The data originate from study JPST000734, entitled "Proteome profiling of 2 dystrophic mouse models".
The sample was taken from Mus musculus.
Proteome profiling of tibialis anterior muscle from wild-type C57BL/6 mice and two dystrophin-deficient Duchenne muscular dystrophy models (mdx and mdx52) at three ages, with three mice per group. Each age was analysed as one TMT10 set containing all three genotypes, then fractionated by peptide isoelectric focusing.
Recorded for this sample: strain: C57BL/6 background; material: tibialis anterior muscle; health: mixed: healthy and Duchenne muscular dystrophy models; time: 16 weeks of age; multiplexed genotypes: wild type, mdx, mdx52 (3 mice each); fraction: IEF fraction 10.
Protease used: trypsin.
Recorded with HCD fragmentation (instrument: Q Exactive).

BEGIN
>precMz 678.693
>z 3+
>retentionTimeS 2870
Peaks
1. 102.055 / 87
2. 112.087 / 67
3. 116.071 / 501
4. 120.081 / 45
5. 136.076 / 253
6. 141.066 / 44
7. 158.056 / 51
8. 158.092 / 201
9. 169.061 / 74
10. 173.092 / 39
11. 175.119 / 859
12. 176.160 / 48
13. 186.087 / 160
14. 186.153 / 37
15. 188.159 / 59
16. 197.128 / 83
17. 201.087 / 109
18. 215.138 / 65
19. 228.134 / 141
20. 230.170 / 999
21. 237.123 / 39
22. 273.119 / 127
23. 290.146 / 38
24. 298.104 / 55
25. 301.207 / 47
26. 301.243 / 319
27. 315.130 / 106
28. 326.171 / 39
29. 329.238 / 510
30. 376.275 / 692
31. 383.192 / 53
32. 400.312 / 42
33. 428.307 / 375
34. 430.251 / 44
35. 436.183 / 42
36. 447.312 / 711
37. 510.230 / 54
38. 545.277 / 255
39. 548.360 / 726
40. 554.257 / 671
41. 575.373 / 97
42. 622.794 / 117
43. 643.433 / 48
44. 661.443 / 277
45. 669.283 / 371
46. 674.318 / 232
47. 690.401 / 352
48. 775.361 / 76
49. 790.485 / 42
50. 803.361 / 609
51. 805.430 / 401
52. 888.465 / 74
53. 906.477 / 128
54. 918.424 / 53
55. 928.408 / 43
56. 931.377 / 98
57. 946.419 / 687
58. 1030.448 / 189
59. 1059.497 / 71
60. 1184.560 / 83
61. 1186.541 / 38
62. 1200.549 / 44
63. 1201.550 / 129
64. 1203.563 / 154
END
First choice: (tmt)-AEDEEE(me)INAELTAK(tmt) [0.90]
Mods: a TMT 6/10/11-plex tag on the N-terminus, methylation on E6 and a TMT 6/10/11-plex tag on K14 | Bonds covered: 12 of 13
Peak labels: 230.170 (tag ion), 548.360 (y3), 447.312 (y2), 376.275 (y1), 946.419 (b6), 803.361 (b5), 661.443 (y4), 545.277 (b3), 674.318 (b4), 315.130 (int(NAE)), 102.055 (E immonium), 775.361 (a5), 1059.497 (b7), 918.424 (a6), 643.433 (y4-H2O), 301.207 (b1), 430.251 (b2), 928.408 (b6-H2O), 790.485 (y5)